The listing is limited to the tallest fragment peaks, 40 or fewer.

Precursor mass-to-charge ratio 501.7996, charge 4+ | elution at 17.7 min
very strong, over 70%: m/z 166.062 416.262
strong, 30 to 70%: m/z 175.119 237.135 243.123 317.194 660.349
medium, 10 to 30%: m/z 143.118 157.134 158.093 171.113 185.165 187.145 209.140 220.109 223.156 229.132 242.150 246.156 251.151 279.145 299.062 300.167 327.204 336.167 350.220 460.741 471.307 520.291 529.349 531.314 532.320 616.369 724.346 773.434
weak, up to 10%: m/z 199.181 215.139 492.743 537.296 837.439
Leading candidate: VHIQKGNDKILGATIVAAR 0.90
Mods: none
Error: +2.6 ppm
Intensity explained: 56%
Cleavages seen: 7 of 18
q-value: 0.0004
Protein's organism: Nitrospira moscoviensis
Precursor neutral mass: 2003.169 Da
Peak annotations:
ion	m/z
internal LG-CO	143.118
y1-NH3+	158.093
internal LG	171.113
y1+	175.119
internal TI-CO	187.145
a2+	209.140
internal TI	215.139
internal HI-CO	223.156
y2-NH3+	229.132
b2+	237.135
internal IQ	242.150
y2+	246.156
internal HI	251.151
y3-NH3+	300.167
y3+	317.194
b3+	350.220
y4+	416.262
y5+	529.349

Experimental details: Organism of origin: Nitrospira moscoviensis. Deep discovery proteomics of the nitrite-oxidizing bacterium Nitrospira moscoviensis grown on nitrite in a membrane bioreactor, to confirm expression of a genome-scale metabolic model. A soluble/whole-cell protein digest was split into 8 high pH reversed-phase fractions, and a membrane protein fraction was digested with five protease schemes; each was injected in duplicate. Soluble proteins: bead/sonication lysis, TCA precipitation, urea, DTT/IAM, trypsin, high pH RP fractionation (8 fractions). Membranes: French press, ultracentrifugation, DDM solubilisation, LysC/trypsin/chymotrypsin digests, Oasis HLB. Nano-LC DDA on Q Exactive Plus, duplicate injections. Peptides were generated by digestion with trypsin.